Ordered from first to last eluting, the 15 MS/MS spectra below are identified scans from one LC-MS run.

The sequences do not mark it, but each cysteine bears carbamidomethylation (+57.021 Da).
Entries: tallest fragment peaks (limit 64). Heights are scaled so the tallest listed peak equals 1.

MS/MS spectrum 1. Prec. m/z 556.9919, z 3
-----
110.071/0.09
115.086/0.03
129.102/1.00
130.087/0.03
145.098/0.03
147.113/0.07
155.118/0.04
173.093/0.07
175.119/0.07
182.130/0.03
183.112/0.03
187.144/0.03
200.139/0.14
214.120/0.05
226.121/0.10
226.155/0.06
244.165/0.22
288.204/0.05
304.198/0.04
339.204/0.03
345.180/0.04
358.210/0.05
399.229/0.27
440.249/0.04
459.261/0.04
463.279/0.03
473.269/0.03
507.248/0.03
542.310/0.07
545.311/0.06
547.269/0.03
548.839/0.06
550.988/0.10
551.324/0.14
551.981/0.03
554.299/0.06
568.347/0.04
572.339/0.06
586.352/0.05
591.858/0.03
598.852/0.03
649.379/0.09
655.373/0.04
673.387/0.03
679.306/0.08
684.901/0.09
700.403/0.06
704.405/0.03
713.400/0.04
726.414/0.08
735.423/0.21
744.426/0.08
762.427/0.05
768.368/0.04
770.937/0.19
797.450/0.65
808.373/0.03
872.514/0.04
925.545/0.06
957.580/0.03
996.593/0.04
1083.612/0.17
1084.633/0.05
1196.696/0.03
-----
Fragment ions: 147.113 [y1] | 244.165 [y2] | 358.210 [y3] | 459.261 [y4] | 572.339 [y5] | 700.403 [y6] | 797.450 [y7] | 399.229 [y7²⁺] | 925.545 [y8] | 463.279 [y8²⁺] | 996.593 [y9] | 1083.612 [y10] | 542.310 [y10²⁺] | 1196.696 [y11] | 598.852 [y11²⁺] | 649.379 [y12²⁺] | 684.901 [y13²⁺] | 735.423 [y14²⁺] | 770.937 [y15²⁺] | 200.139 [b2] | 473.269 [b5] | 586.352 [b6] | 673.387 [b7] | 744.426 [b8] | 872.514 [b9] | 713.400 [b14²⁺] | 129.102 [y1-H2O] | 130.087 [y1-NH3] | 226.155 [y2-H2O] | 762.427 [y15-NH3²⁺] | 182.130 [b2-H2O] | 183.112 [b2-NH3] | 568.347 [b6-H2O] | 655.373 [b7-H2O] | 726.414 [b8-H2O] | 704.405 [b14-H2O²⁺] | 550.988 [parent-H2O³⁺] | 551.324 [parent-NH3³⁺] | 145.098 [int(AT-CO)] | 173.093 [int(AT)] | 226.121 [int(PQ)] | 339.204 [int(PQI)] | 440.249 [int(PQIT)]
Sequence: KATATISAKPQITNPK
Assignment confidence: very high
Lower-ranked matches: none in contention
Elemental formula: C73H129N21O23
Mass error: -1.9 ppm
Backbone bonds with an ion: 15 of 15
Stretches of unproven order: none

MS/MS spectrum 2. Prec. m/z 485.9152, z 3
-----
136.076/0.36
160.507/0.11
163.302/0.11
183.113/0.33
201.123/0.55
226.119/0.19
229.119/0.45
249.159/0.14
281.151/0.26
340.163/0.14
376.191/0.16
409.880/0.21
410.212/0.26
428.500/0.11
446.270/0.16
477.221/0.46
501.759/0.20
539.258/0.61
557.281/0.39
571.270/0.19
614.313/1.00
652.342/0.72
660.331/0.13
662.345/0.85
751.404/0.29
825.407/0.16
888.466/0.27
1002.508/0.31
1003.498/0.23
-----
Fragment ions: 376.191 [y3] | 539.258 [y4] | 652.342 [y5] | 751.404 [y6] | 888.466 [y7] | 1002.508 [y8] | 501.759 [y8²⁺] | 614.313 [y10²⁺] | 409.880 [y10³⁺] | 229.119 [b2] | 557.281 [y9-NH3²⁺] | 201.123 [a2] | 226.119 [int(PQ)] | 340.163 [int(PQN)] | 477.221 [int(PQNH)] | 136.076 [imm(Y)] | 410.212 [y10³⁺ M+1]
Sequence: LDPQNHVLYSNR
Assignment confidence: very high
Lower-ranked matches: none in contention
Elemental formula: C63H98N20O20
Mass error: -2.0 ppm
Backbone bonds with an ion: 7 of 11
Stretches of unproven order: L1-D2, P3-Q4, S10-R12

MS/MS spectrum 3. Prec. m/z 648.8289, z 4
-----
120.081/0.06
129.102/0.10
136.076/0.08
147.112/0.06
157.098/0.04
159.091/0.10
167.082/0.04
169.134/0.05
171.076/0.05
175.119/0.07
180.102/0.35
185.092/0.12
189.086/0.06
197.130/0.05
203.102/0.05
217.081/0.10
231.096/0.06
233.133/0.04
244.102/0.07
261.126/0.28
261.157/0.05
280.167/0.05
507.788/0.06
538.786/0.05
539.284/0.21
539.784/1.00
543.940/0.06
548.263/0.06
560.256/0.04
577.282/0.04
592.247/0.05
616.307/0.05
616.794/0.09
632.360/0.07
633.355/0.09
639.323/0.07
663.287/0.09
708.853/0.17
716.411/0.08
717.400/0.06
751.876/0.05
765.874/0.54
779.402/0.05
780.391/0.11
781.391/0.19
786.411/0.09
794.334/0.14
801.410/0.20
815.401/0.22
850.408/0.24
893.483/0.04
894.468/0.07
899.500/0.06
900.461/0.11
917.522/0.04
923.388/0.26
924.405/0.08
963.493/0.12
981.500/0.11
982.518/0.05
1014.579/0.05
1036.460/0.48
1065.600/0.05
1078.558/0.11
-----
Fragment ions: 147.112 [y1] | 261.157 [y2] | 850.408 [y8] | 963.493 [y9] | 616.307 [b10²⁺] | 708.853 [b12²⁺] | 765.874 [b13²⁺] | 815.401 [b14²⁺] | 543.940 [b14³⁺] | 900.461 [b16²⁺] | 129.102 [y1-H2O] | 786.411 [y8-CH4SO] | 120.081 [imm(F)]
Sequence: RGFSEEQLRQGQNVIGLQM(ox)GSNK
Assignment confidence: high
Lower-ranked matches: none in contention
Elemental formula: C107H178N36O37S
Mass error: -0.4 ppm
Backbone bonds with an ion: 8 of 22
Stretches of unproven order: R1-Q10, G11-Q12, L17-S21

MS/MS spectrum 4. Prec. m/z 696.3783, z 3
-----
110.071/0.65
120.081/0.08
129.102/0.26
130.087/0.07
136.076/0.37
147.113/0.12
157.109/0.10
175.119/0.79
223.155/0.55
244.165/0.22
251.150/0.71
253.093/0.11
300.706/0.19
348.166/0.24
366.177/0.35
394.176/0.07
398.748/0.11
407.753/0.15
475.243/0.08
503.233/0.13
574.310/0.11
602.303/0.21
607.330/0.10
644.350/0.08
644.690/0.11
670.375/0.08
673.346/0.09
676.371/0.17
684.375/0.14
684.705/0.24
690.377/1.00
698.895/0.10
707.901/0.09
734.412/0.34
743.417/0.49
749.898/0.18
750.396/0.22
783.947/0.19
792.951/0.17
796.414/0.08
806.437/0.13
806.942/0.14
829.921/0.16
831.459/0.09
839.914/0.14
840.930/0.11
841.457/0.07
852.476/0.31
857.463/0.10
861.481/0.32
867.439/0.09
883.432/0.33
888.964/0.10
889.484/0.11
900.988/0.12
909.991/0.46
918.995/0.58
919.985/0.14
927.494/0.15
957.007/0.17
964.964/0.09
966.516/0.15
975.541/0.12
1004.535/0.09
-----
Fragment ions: 175.119 [y1] | 300.706 [y4²⁺] | 407.753 [y6²⁺] | 707.901 [y12²⁺] | 743.417 [y13²⁺] | 792.951 [y14²⁺] | 861.481 [y15²⁺] | 918.995 [y16²⁺] | 975.541 [y17²⁺] | 251.150 [b2] | 366.177 [b3] | 503.233 [b4] | 602.303 [b5] | 673.346 [b6] | 857.463 [b8] | 1004.535 [b9] | 957.007 [b17²⁺] | 157.109 [y1-H2O] | 398.748 [y6-H2O²⁺] | 607.330 [y10-NH3²⁺] | 698.895 [y12-H2O²⁺] | 734.412 [y13-H2O²⁺] | 783.947 [y14-H2O²⁺] | 852.476 [y15-H2O²⁺] | 909.991 [y16-H2O²⁺] | 348.166 [b3-H2O] | 223.155 [a2] | 475.243 [a4] | 574.310 [a5] | 690.377 [parent-H2O³⁺] | 253.093 [int(DH)] | 110.071 [imm(H)] | 120.081 [imm(F)]
Sequence: HLDHVAALFPGDVDRLRR
Assignment confidence: very high
Lower-ranked matches: none in contention
Elemental formula: C92H147N31O25
Mass error: -2.6 ppm
Backbone bonds with an ion: 11 of 17
Stretches of unproven order: A7-L8, P10-D12, V13-D14, R15-R17

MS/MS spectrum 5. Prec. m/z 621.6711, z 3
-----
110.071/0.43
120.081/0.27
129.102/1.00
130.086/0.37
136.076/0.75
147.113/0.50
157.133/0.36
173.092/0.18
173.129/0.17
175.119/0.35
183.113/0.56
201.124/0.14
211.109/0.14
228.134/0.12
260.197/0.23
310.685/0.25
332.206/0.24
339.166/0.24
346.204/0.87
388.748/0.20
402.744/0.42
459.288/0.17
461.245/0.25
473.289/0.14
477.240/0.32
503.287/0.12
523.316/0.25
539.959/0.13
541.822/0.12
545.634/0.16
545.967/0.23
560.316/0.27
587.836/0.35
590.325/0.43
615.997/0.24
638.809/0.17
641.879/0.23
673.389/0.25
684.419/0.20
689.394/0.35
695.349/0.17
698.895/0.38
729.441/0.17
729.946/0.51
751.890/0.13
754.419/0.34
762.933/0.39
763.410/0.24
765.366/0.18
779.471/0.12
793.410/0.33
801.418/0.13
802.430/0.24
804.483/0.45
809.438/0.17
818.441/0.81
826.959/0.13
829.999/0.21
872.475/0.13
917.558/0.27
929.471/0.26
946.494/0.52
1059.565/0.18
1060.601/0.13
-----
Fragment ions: 147.113 [y1] | 260.197 [y2] | 473.289 [y8²⁺] | 541.822 [y9²⁺] | 641.879 [y11²⁺] | 698.895 [y12²⁺] | 762.933 [y13²⁺] | 826.959 [y14²⁺] | 211.109 [b2] | 339.166 [b3] | 638.809 [b11²⁺] | 695.349 [b12²⁺] | 751.890 [b13²⁺] | 129.102 [y1-H2O] | 130.086 [y1-NH3] | 754.419 [y13-NH3²⁺] | 818.441 [y14-NH3²⁺] | 793.410 [b14-H2O²⁺] | 183.113 [a2] | 615.997 [parent-NH3³⁺] | 110.071 [imm(H)]
Sequence: (pyro)-QVQQNSLHRDSLLTLK
Assignment confidence: very high
Lower-ranked matches: none in contention
Elemental formula: C80H135N25O26
Mass error: -5.1 ppm
Backbone bonds with an ion: 11 of 15
Stretches of unproven order: Q1-V2, S6-L7, R9-S11

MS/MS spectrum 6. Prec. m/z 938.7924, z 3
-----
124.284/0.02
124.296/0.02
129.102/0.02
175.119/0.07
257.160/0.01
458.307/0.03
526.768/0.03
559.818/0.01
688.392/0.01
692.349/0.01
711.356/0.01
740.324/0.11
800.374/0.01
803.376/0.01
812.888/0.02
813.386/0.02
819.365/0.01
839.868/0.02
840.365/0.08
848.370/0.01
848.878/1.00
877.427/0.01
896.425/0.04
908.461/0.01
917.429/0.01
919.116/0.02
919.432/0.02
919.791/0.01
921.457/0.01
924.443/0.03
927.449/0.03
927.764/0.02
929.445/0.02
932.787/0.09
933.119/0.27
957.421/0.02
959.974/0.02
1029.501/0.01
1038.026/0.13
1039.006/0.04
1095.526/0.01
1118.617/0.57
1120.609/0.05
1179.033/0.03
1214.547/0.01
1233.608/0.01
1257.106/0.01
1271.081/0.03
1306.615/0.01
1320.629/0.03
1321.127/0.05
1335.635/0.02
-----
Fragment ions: 175.119 [y1] | 458.307 [y4] | 688.392 [y6] | 1118.617 [y10] | 559.818 [y10²⁺] | 959.974 [y17²⁺] | 1038.026 [y18²⁺] | 740.324 [b6] | 896.425 [b7] | 526.768 [b8²⁺] | 711.356 [b12²⁺] | 848.878 [b14²⁺] | 1179.033 [b20²⁺] | 1214.547 [b21²⁺] | 1271.081 [b22²⁺] | 1320.629 [b23²⁺] | 257.160 [y2-NH3] | 1029.501 [y18-NH3²⁺] | 1306.615 [y22-NH3²⁺] | 839.868 [b14-H2O²⁺] | 840.365 [b14-NH3²⁺] | 932.787 [parent-H2O³⁺] | 933.119 [parent-NH3³⁺] | 1321.127 [b23²⁺ M+1]
Sequence: KGYFEDRRPSANCDPYAVTEAIVR
Assignment confidence: very high
Lower-ranked matches: none in contention
Elemental formula: C122H188N36O39S
Mass error: -0.1 ppm
Backbone bonds with an ion: 10 of 23
Stretches of unproven order: K1-D6, P9-N12, C13-D14, P15-V18, T19-E20

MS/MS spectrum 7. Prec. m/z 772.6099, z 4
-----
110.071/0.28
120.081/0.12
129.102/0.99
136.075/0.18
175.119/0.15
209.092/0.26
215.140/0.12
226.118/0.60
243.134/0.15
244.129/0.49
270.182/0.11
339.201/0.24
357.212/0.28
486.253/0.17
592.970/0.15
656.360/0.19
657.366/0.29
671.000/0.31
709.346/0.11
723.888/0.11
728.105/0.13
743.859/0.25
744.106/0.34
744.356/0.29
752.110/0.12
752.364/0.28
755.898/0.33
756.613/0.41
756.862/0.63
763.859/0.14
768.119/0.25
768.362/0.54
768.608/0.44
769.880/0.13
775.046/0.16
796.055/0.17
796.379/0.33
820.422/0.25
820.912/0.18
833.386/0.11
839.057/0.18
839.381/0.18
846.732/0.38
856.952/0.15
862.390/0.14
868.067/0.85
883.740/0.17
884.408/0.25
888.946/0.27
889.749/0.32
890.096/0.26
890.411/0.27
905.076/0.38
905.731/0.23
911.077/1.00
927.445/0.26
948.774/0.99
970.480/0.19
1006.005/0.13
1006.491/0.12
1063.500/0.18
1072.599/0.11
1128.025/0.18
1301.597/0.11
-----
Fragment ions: 175.119 [y1] | 755.898 [y12²⁺] | 820.422 [y13²⁺] | 888.946 [y14²⁺] | 592.970 [y14³⁺] | 970.480 [y15²⁺] | 1006.005 [y16²⁺] | 671.000 [y16³⁺] | 1063.500 [y17²⁺] | 709.346 [y17³⁺] | 1128.025 [y18²⁺] | 752.364 [y18³⁺] | 839.057 [y20³⁺] | 1301.597 [y21²⁺] | 868.067 [y21³⁺] | 911.077 [y22³⁺] | 948.774 [y23³⁺] | 743.859 [y24⁴⁺] | 244.129 [b2] | 357.212 [b3] | 486.253 [b4] | 833.386 [b7] | 846.732 [b21³⁺] | 856.952 [y14-CH4SO²⁺] | 226.118 [b2-H2O] | 339.201 [b3-H2O] | 756.613 [parent-CH4SO⁴⁺] | 768.119 [parent-H2O⁴⁺] | 768.362 [parent-NH3⁴⁺] | 215.140 [int(LE-CO)] | 243.134 [int(LE)] | 110.071 [imm(H)] | 136.075 [imm(Y)] | 744.106 [y24⁴⁺ M+1] | 744.356 [y24⁴⁺ M+2] | 756.862 [parent-CH4SO⁴⁺ M+1] | 768.608 [parent-NH3⁴⁺ M+1]
Sequence: DKLESEMEDAYHEHQANLLRQDLM(ox)R
Assignment confidence: very high
Lower-ranked matches: none in contention
Elemental formula: C128H203N39O46S2
Mass error: -2.6 ppm
Backbone bonds with an ion: 14 of 24
Stretches of unproven order: E6-M7, H14-Q21, D22-M24

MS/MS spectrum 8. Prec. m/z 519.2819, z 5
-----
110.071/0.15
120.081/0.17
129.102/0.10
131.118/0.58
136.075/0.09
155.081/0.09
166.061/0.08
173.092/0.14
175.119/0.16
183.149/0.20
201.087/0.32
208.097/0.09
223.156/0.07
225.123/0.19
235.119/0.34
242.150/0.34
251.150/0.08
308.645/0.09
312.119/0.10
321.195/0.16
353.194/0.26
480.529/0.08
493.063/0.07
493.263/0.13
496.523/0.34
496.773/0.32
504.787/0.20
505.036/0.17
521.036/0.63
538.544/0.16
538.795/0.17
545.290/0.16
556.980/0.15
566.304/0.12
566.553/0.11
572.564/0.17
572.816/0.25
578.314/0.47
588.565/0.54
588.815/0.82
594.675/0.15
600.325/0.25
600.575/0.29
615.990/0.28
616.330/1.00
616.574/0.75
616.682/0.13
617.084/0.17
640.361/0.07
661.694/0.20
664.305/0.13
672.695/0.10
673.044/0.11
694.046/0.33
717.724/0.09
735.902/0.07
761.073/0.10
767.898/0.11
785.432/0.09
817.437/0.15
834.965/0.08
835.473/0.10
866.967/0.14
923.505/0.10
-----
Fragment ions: 175.119 [y1] | 353.194 [y5²⁺] | 493.263 [y12³⁺] | 767.898 [y13²⁺] | 817.437 [y14²⁺] | 545.290 [y14³⁺] | 866.967 [y15²⁺] | 578.314 [y15³⁺] | 923.505 [y16²⁺] | 661.694 [y17³⁺] | 694.046 [y18³⁺] | 717.724 [y19³⁺] | 242.150 [b2] | 321.195 [y5-CH4SO²⁺] | 735.902 [y13-CH4SO²⁺] | 785.432 [y14-CH4SO²⁺] | 834.965 [y15-CH4SO²⁺] | 225.123 [b2-NH3] | 600.325 [b12-NH3²⁺] | 110.071 [imm(H)] | 120.081 [imm(F)] | 835.473 [y15-CH4SO²⁺ M+1]
Sequence: LQAEAPHIVVGTPGRVFDM(ox)LNRR
Assignment confidence: very high
Lower-ranked matches: none in contention
Elemental formula: C113H186N36O32S
Mass error: -0.9 ppm
Backbone bonds with an ion: 11 of 22
Stretches of unproven order: L1-Q2, A3-E4, T12-D18, M19-R22

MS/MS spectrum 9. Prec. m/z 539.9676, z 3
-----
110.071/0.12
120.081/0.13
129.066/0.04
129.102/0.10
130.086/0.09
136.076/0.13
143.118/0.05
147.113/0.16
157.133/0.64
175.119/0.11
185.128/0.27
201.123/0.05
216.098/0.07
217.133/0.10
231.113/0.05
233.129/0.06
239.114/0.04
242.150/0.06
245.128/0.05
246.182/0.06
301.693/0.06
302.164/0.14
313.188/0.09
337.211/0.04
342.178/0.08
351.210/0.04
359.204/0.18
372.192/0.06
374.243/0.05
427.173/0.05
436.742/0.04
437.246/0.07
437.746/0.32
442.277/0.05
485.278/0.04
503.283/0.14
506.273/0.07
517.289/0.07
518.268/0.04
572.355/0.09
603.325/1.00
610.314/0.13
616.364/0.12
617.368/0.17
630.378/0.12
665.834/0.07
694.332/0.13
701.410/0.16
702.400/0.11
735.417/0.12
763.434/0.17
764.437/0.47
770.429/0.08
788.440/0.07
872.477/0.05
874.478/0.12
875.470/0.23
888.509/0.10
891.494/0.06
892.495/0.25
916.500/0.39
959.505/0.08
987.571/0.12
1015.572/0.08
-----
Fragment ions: 175.119 [y1] | 359.204 [y3] | 506.273 [y4] | 603.325 [y5] | 302.164 [y5²⁺] | 702.400 [y6] | 517.289 [b4] | 630.378 [b5] | 701.410 [b6] | 351.210 [b6²⁺] | 788.440 [b7] | 916.500 [b8] | 1015.572 [b9] | 245.128 [y2-NH3] | 342.178 [y3-NH3] | 120.081 [b2-NH3²⁺] | 770.429 [b7-H2O] | 888.509 [a8] | 987.571 [a9]
Sequence: VRNFLASQVPFPSR
Assignment confidence: very high
Lower-ranked matches: none in contention
Elemental formula: C74H116N22O19
Mass error: +1.4 ppm
Backbone bonds with an ion: 9 of 13
Stretches of unproven order: V1-F4, P12-S13

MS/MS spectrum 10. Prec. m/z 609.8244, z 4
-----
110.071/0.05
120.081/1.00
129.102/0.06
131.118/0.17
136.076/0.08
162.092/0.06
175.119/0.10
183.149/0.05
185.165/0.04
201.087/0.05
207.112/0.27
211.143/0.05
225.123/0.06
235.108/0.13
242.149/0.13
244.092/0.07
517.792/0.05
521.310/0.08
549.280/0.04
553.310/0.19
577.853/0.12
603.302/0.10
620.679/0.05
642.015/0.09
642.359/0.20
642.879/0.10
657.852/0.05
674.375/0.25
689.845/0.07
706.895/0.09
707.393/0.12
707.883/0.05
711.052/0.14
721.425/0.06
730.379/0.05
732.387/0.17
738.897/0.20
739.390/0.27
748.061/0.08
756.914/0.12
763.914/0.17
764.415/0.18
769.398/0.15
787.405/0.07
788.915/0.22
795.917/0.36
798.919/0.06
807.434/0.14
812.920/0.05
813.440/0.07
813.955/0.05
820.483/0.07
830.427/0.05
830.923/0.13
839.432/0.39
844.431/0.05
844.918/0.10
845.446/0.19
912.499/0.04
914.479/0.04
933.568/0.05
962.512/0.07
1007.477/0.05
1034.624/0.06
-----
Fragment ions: 175.119 [y1] | 549.280 [y4] | 689.845 [y12²⁺] | 739.390 [y13²⁺] | 788.915 [y14²⁺] | 845.446 [y15²⁺] | 962.512 [y17²⁺] | 642.015 [y17³⁺] | 732.387 [y20³⁺] | 242.149 [b2] | 763.914 [b15²⁺] | 657.852 [y12-CH4SO²⁺] | 730.379 [y13-H2O²⁺] | 756.914 [y14-CH4SO²⁺] | 225.123 [b2-NH3] | 110.071 [imm(H)] | 120.081 [imm(F)] | 764.415 [b15²⁺ M+1]
Sequence: LQAEAPHIVVGTPGRVFDM(ox)LNR
Assignment confidence: high
Lower-ranked matches: none in contention
Elemental formula: C107H174N32O31S
Mass error: -2.4 ppm
Backbone bonds with an ion: 9 of 21
Stretches of unproven order: L1-Q2, A3-A5, P6-H7, G11-R15, V16-D18, M19-N21

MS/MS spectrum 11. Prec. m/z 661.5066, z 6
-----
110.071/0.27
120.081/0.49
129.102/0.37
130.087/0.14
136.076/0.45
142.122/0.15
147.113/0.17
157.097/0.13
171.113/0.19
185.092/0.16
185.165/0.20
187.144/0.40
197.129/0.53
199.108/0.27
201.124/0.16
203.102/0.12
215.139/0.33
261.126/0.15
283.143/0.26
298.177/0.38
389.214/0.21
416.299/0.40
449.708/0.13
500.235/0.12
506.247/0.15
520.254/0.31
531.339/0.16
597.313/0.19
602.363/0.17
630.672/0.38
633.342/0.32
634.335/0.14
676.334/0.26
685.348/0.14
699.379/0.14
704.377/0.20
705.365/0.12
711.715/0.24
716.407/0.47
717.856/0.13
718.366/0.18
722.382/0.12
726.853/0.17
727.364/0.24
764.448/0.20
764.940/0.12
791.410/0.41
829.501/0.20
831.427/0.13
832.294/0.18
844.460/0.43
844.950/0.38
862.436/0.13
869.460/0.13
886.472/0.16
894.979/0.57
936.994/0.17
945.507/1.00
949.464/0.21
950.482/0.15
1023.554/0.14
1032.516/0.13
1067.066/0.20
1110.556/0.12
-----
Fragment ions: 147.113 [y1] | 416.299 [y3] | 602.363 [y5] | 716.407 [y6] | 829.501 [y7] | 764.448 [y13²⁺] | 844.460 [y14²⁺] | 894.979 [y15²⁺] | 945.507 [y16²⁺] | 630.672 [y16³⁺] | 1023.554 [y18²⁺] | 1067.066 [y19²⁺] | 711.715 [y19³⁺] | 215.139 [b2] | 129.102 [y1-H2O] | 130.087 [y1-NH3] | 699.379 [y6-NH3] | 886.472 [y15-NH3²⁺] | 936.994 [y16-NH3²⁺] | 197.129 [b2-H2O] | 298.177 [b3-H2O] | 704.377 [b13-H2O²⁺] | 187.144 [a2] | 157.097 [int(GV)] | 171.113 [int(TP-CO)] | 185.092 [int(TT-H2O)] | 199.108 [int(TP)] | 201.124 [int(VT)] | 203.102 [int(TT)] | 283.143 [int(PGQ)] | 110.071 [imm(H)] | 120.081 [imm(F)] | 136.076 [imm(Y)]
Sequence: LTTPTYGDLNHLVSATM(ox)SGVTTCLRFPGQLNADLRK
Assignment confidence: high
Lower-ranked matches: none in contention
Elemental formula: C171H279N49O55S2
Mass error: -0.6 ppm
Backbone bonds with an ion: 12 of 35
Stretches of unproven order: L1-T2, T3-M17, G19-V20, L24-Q29, A32-D33, L34-R35

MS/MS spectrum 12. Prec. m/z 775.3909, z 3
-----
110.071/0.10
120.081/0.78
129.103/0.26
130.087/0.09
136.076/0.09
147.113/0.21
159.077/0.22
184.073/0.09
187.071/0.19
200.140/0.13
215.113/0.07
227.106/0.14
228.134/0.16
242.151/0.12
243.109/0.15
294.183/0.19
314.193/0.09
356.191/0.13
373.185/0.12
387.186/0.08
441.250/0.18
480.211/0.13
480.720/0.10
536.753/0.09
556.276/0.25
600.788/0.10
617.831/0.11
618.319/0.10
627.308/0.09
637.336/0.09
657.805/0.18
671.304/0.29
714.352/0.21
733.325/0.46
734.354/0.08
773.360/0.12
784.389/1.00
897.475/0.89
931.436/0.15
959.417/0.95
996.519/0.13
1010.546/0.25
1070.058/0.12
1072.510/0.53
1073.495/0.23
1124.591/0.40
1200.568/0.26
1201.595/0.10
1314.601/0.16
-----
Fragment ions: 147.113 [y1] | 294.183 [y2] | 441.250 [y3] | 556.276 [y4] | 671.304 [y5] | 784.389 [y6] | 897.475 [y7] | 1010.546 [y8] | 1124.591 [y9] | 187.071 [b2] | 733.325 [b6] | 959.417 [b8] | 480.211 [b8²⁺] | 1072.510 [b9] | 536.753 [b9²⁺] | 1200.568 [b10] | 600.788 [b10²⁺] | 1314.601 [b11] | 657.805 [b11²⁺] | 714.352 [b12²⁺] | 129.103 [y1-H2O] | 130.087 [y1-NH3] | 617.831 [y10-H2O²⁺] | 618.319 [y10-NH3²⁺] | 159.077 [a2] | 200.140 [int(NL-CO)] | 215.113 [int(QN-CO)] | 228.134 [int(NL)] | 242.151 [int(LQ)] | 243.109 [int(QN)] | 356.191 [int(LQN)] | 120.081 [imm(F)]
Sequence: DAFERNPELQNLLLDDFFK
Assignment confidence: very high
Lower-ranked matches: none in contention
Elemental formula: C106H158N26O33
Mass error: +1.0 ppm
Backbone bonds with an ion: 13 of 18
Stretches of unproven order: D1-A2, F3-N6, P7-E8

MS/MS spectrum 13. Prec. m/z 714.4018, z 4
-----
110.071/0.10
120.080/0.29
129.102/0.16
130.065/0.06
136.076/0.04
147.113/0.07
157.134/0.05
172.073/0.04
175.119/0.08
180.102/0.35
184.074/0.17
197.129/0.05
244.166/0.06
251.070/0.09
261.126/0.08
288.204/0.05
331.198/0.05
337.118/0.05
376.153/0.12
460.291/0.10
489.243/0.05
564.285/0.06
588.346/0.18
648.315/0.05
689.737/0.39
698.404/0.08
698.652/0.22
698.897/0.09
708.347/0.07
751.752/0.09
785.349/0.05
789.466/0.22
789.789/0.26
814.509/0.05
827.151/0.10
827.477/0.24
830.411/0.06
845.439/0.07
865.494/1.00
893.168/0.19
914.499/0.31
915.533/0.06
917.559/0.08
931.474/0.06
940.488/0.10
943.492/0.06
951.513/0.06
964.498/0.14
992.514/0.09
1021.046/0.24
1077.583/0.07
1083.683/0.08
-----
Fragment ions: 175.119 [y1] | 460.291 [y4] | 588.346 [y5] | 814.509 [y7] | 1083.683 [y10] | 689.737 [y18³⁺] | 751.752 [y20³⁺] | 789.466 [y21³⁺] | 827.151 [y22³⁺] | 865.494 [y23³⁺] | 914.499 [y24³⁺] | 261.126 [b2] | 376.153 [b3] | 489.243 [b4] | 964.498 [b17²⁺] | 1021.046 [b18²⁺] | 1077.583 [b19²⁺] | 197.129 [b2-CH4SO] | 698.404 [parent-CH4SO⁴⁺] | 698.652 [parent-CH4SO⁴⁺ M+1] | 698.897 [parent-CH4SO⁴⁺ M+2]
Sequence: LM(ox)DLLADSREIIRNDGVLLLQALTR
Assignment confidence: very high
Lower-ranked matches: none in contention
Elemental formula: C123H216N36O39S
Mass error: +1.2 ppm
Backbone bonds with an ion: 13 of 24
Stretches of unproven order: A6-D7, S8-D15, G16-V17, A22-T24

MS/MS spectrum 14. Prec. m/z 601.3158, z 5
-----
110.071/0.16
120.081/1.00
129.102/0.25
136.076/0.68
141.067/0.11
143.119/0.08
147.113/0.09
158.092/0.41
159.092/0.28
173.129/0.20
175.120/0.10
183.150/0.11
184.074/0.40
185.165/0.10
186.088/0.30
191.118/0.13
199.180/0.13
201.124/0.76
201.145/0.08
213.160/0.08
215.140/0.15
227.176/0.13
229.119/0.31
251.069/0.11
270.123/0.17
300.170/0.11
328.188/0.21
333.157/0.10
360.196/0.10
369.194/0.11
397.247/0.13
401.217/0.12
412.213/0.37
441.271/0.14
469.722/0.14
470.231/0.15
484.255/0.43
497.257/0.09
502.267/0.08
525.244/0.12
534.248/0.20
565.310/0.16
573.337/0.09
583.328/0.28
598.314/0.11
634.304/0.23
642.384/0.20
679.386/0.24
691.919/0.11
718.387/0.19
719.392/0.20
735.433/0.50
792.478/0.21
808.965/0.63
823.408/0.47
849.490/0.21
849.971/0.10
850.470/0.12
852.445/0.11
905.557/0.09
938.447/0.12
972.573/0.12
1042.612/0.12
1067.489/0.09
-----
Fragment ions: 175.120 [y1] | 360.196 [y3] | 497.257 [y4] | 598.314 [y5] | 823.408 [y7] | 412.213 [y7²⁺] | 938.447 [y8] | 469.722 [y8²⁺] | 1067.489 [y9] | 534.248 [y9²⁺] | 634.304 [y11²⁺] | 229.119 [b2] | 328.188 [b3] | 441.271 [b4] | 158.092 [y1-NH3] | 525.244 [y9-H2O²⁺] | 201.124 [a2] | 185.165 [int(LV-CO)] | 186.088 [int(AN)] | 199.180 [int(IL-CO)] | 213.160 [int(LV)] | 227.176 [int(IL)] | 110.071 [imm(H)] | 120.081 [imm(F)] | 136.076 [imm(Y)]
Sequence: DLVILLYETALLSSGFSLEDPQTHANR
Assignment confidence: high
Lower-ranked matches: none in contention
Elemental formula: C134H212N34O44
Mass error: +1.0 ppm
Backbone bonds with an ion: 11 of 26
Stretches of unproven order: D1-L2, L5-F16, S17-L18, P21-Q22, A25-N26

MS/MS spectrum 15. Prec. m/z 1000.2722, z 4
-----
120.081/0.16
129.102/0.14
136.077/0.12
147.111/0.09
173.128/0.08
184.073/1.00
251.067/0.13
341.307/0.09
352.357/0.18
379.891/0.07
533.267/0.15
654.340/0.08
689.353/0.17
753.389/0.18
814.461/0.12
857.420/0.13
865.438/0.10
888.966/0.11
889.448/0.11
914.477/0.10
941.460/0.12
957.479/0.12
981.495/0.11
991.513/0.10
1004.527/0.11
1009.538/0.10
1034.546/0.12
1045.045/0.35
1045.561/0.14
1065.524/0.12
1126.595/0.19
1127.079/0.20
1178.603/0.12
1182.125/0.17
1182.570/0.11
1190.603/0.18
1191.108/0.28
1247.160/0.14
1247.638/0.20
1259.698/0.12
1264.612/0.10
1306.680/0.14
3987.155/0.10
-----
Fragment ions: 147.111 [y1] | 814.461 [y8] | 888.966 [y17²⁺] | 1009.538 [y19²⁺] | 1045.045 [y20²⁺] | 1126.595 [y21²⁺] | 1190.603 [y22²⁺] | 1247.160 [y23²⁺] | 865.438 [b7] | 1065.524 [b9] | 533.267 [b9²⁺] | 1178.603 [b10] | 1306.680 [b11] | 689.353 [b12²⁺] | 753.389 [b13²⁺] | 129.102 [y1-H2O] | 136.077 [imm(Y)] | 1191.108 [y22²⁺ M+1]
Sequence: KVHEEEIAELQAQIQYAQISVEMDVSSKPDLSAALK
Assignment confidence: high
Lower-ranked matches: none in contention
Elemental formula: C174H285N45O60S
Mass error: +6.1 ppm
Backbone bonds with an ion: 13 of 35
Stretches of unproven order: K1-I7, A8-E9, Q18-I19, S20-K28, P29-L35

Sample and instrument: Species listed for the study: Homo sapiens and Mus musculus. Digestion of the proteins employed trypsin. Acquired with HCD fragmentation.